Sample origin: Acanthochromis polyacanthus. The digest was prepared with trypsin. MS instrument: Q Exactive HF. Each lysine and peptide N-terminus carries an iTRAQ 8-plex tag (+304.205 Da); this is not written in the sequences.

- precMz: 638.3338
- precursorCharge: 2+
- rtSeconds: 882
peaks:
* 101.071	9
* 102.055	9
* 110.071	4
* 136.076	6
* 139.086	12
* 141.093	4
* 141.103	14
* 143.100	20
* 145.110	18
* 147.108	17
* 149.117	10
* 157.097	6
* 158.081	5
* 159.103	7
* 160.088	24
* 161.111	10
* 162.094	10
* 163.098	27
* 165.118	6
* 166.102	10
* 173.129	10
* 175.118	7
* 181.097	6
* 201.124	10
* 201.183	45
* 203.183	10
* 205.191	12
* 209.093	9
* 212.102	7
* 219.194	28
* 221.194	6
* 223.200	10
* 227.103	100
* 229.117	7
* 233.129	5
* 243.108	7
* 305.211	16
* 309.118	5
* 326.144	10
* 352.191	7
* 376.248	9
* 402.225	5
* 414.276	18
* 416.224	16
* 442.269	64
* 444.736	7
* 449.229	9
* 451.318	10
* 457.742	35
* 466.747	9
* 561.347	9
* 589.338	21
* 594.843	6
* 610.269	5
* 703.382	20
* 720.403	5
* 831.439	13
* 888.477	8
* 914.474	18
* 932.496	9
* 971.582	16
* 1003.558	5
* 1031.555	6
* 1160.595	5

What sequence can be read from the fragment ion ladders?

Precursor m/z 638.3338, charge 2+, neutral mass 1274.653 Da.

The b series goes from the N-terminus, and its starting value is a proton (1.007):
b1 442.269: +441.262 = H with the terminal +304.21
b2 589.338: +147.069 = F
b3 703.382: +114.044 = N
b4 831.439: +128.057 = Q
b6 1031.555: +200.116 = tentatively L/I + S, or T + V, order unknown
b7 1160.595: +129.040 = E
Interval from the last b ion to the full peptide (MH+ less H2O): 97.05 = P

What the steps support is HFNQ[gap 200.116]EP; they leave the rest open.

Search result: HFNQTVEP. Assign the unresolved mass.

200.116 = TV (calculated 200.116)
The whole peptide comes to 1274.656 Da, against 1274.653 measured.

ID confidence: high, 99%
Fragment assignments:
b1 442.269
b2 589.338
b3 703.382
b4 831.439
b4²⁺ 416.224
b5²⁺ 466.747
b6 1031.555
b7 1160.595
y2-H2O 227.103
b5-H2O 914.474
b5-H2O²⁺ 457.742
a1 414.276
a2 561.347
a6 1003.558
immonium Q 101.071
immonium E 102.055
immonium H 110.071
cleaved tag 305.211